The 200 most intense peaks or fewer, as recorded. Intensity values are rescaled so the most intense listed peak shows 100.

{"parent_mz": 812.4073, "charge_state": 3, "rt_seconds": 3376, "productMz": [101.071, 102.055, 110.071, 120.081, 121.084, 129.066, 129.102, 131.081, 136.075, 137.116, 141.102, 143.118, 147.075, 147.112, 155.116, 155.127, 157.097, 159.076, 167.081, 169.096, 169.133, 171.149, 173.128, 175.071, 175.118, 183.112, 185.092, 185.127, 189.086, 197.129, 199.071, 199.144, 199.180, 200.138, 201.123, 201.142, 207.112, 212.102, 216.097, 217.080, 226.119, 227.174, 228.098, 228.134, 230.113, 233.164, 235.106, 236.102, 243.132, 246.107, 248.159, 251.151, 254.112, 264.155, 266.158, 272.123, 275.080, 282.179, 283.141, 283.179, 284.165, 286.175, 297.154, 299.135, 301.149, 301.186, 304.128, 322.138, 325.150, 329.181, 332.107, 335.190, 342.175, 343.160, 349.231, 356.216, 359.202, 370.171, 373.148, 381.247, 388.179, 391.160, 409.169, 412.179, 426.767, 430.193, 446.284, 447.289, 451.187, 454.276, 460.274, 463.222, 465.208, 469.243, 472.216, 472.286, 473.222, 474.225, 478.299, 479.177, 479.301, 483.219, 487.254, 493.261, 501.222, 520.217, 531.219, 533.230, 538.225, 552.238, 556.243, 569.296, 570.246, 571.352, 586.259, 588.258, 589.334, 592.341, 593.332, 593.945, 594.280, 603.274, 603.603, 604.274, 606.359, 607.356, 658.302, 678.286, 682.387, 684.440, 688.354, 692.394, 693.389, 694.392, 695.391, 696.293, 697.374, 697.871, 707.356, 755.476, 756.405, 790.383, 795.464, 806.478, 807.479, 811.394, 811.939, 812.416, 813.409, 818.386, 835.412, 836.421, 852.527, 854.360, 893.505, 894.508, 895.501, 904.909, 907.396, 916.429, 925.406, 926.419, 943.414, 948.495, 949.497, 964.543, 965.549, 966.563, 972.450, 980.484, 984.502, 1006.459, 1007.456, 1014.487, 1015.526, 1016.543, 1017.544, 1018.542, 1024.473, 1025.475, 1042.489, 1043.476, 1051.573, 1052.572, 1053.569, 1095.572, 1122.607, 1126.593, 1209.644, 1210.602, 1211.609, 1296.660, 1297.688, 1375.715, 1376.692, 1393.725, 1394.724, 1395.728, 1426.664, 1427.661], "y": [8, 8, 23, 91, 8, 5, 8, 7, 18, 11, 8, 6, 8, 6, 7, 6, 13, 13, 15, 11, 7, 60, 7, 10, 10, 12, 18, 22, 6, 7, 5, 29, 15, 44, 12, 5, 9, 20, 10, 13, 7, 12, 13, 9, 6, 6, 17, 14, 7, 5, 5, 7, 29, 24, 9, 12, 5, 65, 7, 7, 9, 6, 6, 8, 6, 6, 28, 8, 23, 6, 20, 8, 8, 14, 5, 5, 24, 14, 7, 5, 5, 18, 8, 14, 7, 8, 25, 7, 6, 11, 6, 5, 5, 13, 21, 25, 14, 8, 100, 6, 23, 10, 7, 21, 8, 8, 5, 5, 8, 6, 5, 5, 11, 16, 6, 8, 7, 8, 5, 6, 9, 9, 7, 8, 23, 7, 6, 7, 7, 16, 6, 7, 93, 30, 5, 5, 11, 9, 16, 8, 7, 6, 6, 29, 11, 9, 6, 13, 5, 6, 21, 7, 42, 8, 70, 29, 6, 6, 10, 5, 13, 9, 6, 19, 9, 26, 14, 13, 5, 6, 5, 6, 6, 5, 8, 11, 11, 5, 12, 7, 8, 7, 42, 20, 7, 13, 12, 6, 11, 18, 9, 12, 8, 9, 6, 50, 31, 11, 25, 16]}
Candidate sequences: {"SSFSFSAGTAVPSSASASLSQPVPR(+10)": 0.99}
Formula: C99[13C]6H165N25[15N]4O37
Precursor mass error: -0.1 ppm
Explained intensity: 49%
Backbone bonds with an ion: 18 of 24
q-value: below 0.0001
Neutral mass: 2434.200 Da
Order not fixed by the main ion series: S6-A10, P12-S13
Peaks accounted for:
  101.071 immonium Q
  120.081 immonium F
  121.084 immonium F+i
  129.066 internal AG
  131.081 internal SA-CO
  147.075 a2
  157.097 internal PS-CO
  159.076 internal SA
  167.081 internal PS-H2O
  169.133 internal VP-CO
  173.128 internal SL-CO
  175.071 b2
  183.112 internal SL-H2O
  185.092 internal PS
  185.127 y1
  197.129 internal VP
  201.123 internal SL
  207.112 internal SF-CO
  212.102 internal AGT-H2O
  216.097 internal SQ
  226.119 internal QP
  228.098 internal SSA-H2O
  230.113 internal AGT
  235.106 internal SF
  246.107 internal SSA
  254.112 internal PSS-H2O
  272.123 internal PSS
  282.179 y2
  283.179 y2+i
  301.149 internal AGTA
  304.128 b3-H2O
  322.138 b3
  329.181 internal LSQ
  343.160 internal PSSA
  381.247 y3
  391.160 b4-H2O
  409.169 b4
  430.193 internal PSSAS
  478.299 y4
  479.301 y4+i
  538.225 b5-H2O
  556.243 b5
  589.334 y5-NH3
  606.359 y5
  693.389 y6
  694.392 y6+i
  695.391 y6+2i
  696.293 b7-H2O
  697.374 y14(2+)
  697.871 y14(2+)+i
  806.478 y7
  807.479 y7+i
  854.360 b9-H2O
  893.505 y8
  894.508 y8+i
  925.406 b10-H2O
  943.414 b10
  964.543 y9
  965.549 y9+i
  1014.487 a11
  1024.473 b11-H2O
  1025.475 b11-H2O+i
  1042.489 b11
  1051.573 y10
  1052.572 y10+i
  1053.569 y10+2i
  1122.607 y11
  1209.644 y12
  1375.715 y14-H2O
  1376.692 y14-NH3
  1393.725 y14
  1394.724 y14+i
  1395.728 y14+2i

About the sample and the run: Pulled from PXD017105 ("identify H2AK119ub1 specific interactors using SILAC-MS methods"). The biological source of the sample is Homo sapiens. SILAC-labelled 293T nuclear extract; pull-down with biotinylated H2A or H2AK119ub1 mononucleosomes on streptavidin beads; light and heavy eluates combined, in-gel digested; nano-LC-MS/MS on Easy nLC 1000 with Q Exactive. Recorded for this sample: strain: HEK293T; material: nuclear extract pull-down; extract: mononucleosome pull-down, in-gel digest; bait: H2AK119ub1 mononucleosome and unmodified H2A mononucleosome mixed. Enzyme: trypsin. Mass spectrometer Q Exactive, fragmentation HCD.